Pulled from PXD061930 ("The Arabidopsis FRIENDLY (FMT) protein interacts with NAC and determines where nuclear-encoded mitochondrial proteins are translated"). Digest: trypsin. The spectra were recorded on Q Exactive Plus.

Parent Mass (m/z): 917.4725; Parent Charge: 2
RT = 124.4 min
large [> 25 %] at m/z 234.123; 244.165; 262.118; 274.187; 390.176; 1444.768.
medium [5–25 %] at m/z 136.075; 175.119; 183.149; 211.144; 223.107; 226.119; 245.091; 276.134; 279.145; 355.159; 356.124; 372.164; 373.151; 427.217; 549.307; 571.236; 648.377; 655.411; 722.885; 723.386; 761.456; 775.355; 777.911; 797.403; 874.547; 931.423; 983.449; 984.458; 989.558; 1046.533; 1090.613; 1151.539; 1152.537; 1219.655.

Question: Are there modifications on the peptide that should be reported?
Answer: No modifications to list.

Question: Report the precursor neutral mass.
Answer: The expression (m/z − 1.00728) × 2 evaluates to 1832.930 Da.

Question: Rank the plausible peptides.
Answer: NFQPQETDIIVASFPK
Reliability: 0.99
Alternatives: none

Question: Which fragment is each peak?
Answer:
ion	m/z
int QP	226.119
a2	234.123
y2	244.165
b2-NH3	245.091
b2	262.118
int FQ	276.134
int PQE	355.159
b3-H2O	372.164
b3-NH3	373.151
b3	390.176
y5	549.307
int PQETD	571.236
y6	648.377
y13^2	722.885
y13^2 M+1	723.386
y7	761.456
y14-H2O^2	777.911
y8	874.547
y9	989.558
y10	1090.613
y11	1219.655
y13	1444.768

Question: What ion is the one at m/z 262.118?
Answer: The peak at m/z 262.118 is the ion b2, which here means the first 2 residues (NF), charge 1+.

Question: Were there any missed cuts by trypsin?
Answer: Zero.